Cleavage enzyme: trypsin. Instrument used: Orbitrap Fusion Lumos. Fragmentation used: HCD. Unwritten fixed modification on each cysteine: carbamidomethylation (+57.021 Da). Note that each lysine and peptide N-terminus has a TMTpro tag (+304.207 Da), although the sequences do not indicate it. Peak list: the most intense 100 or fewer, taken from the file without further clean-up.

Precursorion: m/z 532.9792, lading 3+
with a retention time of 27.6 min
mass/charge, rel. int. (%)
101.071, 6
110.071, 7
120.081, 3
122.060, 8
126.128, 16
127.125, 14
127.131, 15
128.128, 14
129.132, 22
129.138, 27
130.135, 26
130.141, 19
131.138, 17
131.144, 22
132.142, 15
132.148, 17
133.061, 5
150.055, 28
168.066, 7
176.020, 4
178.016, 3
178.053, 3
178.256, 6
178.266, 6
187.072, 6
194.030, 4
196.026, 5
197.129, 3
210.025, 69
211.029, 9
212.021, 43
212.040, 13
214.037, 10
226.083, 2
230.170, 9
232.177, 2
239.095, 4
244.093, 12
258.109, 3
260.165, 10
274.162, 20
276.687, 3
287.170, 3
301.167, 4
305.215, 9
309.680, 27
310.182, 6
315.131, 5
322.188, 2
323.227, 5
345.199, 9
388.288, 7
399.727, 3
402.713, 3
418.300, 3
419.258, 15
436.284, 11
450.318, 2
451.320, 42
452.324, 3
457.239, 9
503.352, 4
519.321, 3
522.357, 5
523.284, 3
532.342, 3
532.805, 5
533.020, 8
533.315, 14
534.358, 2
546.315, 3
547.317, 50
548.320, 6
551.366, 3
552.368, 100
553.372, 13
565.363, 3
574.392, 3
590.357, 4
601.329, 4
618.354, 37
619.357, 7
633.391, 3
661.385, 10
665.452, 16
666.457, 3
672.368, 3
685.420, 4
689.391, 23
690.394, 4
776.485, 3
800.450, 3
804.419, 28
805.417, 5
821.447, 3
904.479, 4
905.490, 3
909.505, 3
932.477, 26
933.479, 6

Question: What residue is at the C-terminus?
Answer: Lysine [K].

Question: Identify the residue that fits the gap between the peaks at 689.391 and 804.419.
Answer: With a residue mass of 115.027, aspartate (D) matches the gap of 115.028.

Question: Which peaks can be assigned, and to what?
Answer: 451.320 y_1 | 552.368 y_2 | 276.687 y_2++ | 665.452 y_3 | 419.258 b_1 | 547.317 b_2 | 618.354 b_3 | 689.391 b_4 | 804.419 b_5 | 932.477 b_6 | 534.358 y_2-H2O | 776.485 y_4-NH3 | 601.329 b_3-NH3 | 672.368 b_4-NH3 | 519.321 a_2 | 590.357 a_3 | 904.479 a_6 | 187.072 internal AD | 244.093 internal DQ | 258.109 internal AAD | 315.131 internal ADQ | 101.071 imm Q | 305.215 cleaved tag | 126.128 reporter ion | 127.125 reporter ion | 127.131 reporter ion | 128.128 reporter ion | 129.132 reporter ion | 129.138 reporter ion | 130.135 reporter ion | 130.141 reporter ion | 131.138 reporter ion | 131.144 reporter ion | 132.142 reporter ion | 132.148 reporter ion | 452.324 y_1 isotope | 548.320 b_2 isotope | 553.372 y_2 isotope | 619.357 b_3 isotope | 666.457 y_3 isotope | 690.394 b_4 isotope | 805.417 b_5 isotope | 933.479 b_6 isotope

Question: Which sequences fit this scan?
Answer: NQAADQITK (very high)

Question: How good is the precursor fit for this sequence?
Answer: The calculated m/z comes out at 532.9782, for an error of +1.8 ppm.